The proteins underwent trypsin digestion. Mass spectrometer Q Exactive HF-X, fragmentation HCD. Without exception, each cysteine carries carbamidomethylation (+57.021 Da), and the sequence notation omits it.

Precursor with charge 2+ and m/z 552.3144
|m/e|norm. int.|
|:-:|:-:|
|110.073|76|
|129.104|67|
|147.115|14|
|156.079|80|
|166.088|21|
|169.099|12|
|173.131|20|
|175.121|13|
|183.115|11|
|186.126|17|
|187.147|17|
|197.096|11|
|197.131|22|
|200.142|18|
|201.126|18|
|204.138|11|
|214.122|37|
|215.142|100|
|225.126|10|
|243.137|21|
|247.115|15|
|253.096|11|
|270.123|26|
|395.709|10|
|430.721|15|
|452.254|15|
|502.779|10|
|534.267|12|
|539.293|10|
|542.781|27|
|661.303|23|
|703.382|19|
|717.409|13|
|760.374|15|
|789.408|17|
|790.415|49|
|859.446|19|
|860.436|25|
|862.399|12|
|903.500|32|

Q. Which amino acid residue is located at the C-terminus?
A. It is arginine (R).

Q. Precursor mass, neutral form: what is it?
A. Computed: 1102.614 Da. Method: (m/z − 1.00728) × 2.

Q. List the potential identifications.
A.
- VTLSGDDLKR (0.99)

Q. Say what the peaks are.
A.
173.131	a2
175.121	y1
183.115	b2-H2O
201.126	b2
395.709	y7(2+)
452.254	y8(2+)
502.779	y9(2+)
703.382	y6
790.415	y7
903.500	y8